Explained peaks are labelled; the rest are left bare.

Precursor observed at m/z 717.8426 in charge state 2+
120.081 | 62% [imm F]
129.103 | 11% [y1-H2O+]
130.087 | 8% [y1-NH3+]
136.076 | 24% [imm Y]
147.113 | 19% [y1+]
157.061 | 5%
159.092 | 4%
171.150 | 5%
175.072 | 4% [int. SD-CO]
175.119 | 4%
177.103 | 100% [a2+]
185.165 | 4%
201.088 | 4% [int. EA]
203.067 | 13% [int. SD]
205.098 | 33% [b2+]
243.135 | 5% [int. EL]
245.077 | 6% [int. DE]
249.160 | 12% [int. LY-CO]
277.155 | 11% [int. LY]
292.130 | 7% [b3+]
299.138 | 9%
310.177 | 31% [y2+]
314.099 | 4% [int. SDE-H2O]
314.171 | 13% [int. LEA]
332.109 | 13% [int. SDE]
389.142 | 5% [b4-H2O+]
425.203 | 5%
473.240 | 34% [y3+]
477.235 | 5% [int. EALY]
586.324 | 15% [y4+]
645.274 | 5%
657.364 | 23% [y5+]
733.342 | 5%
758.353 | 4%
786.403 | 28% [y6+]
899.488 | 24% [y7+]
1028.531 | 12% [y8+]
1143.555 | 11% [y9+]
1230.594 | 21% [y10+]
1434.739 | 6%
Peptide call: GFSDELEALYYK 99%
Monoisotopic mass: 1433.6715 Da; Precursor mass error: -0.6 ppm; Matched intensity: 91%; Bonds covered: 10 of 11; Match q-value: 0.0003; Protein: BPL/LPL catalytic domain-containing protein (SMACR_00725, A0A8S9A2F1); Residues: 620-631; Protein's organism: Sordaria macrospora; Precursor neutral mass: 1433.671 Da; Residues whose order the peaks leave open: G1-F2

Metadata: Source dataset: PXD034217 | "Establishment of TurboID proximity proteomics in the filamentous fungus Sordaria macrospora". The analysed material came from Sordaria macrospora. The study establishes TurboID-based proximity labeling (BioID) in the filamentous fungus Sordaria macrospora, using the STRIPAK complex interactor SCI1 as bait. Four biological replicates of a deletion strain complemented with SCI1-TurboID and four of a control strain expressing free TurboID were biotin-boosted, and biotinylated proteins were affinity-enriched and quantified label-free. Sample conditions: material: mycelium; medium: Sordaria Westergaard's medium with 50 nM biotin and 40 mg/L arginine; time: 4 days growth; treatment: biotin boost 10 µM, 30 min; extract: biotin affinity purification (Strep-Tactin). Enzymatic digestion was performed using trypsin. The experiment used Q Exactive HF as its mass spectrometer. Fragment m/z values are singly charged equivalents where a charge could be assigned, and as recorded otherwise.